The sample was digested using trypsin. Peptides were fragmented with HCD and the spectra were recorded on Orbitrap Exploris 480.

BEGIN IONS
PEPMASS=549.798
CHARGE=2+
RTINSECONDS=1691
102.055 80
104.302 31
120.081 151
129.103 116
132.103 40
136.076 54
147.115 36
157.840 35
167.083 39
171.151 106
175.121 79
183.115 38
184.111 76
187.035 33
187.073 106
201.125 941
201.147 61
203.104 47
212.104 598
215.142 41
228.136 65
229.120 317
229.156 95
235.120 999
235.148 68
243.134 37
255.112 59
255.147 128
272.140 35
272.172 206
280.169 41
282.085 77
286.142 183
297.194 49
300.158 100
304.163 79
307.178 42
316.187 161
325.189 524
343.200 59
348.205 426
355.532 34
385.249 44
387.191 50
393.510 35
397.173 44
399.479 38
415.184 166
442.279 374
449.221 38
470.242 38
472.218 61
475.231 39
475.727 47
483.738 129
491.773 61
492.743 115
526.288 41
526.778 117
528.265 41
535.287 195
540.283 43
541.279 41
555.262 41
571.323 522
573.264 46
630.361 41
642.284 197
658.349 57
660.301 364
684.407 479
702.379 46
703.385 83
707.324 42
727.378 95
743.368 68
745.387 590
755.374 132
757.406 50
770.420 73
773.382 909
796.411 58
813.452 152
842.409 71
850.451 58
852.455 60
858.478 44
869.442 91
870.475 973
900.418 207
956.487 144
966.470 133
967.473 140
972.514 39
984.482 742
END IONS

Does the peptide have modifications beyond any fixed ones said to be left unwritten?
No, there is none to report.

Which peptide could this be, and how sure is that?
- DLGEIEGIPR, probability 0.99

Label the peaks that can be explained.
m/z 102.06: imm E
m/z 175.12: y1
m/z 201.13: a2
m/z 229.12: b2
m/z 255.15: y2-NH3
m/z 272.17: y2
m/z 286.14: b3
m/z 300.16: internal LGE
m/z 387.19: a4
m/z 397.17: b4-H2O
m/z 415.18: b4
m/z 442.28: y4
m/z 528.27: b5
m/z 541.28: precursor-NH3²⁺
m/z 571.32: y5
m/z 684.41: y6
m/z 813.45: y7
m/z 852.46: y8-H2O
m/z 870.48: y8

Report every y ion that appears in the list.
y1, y2, y4, y5, y6, y7 and y8.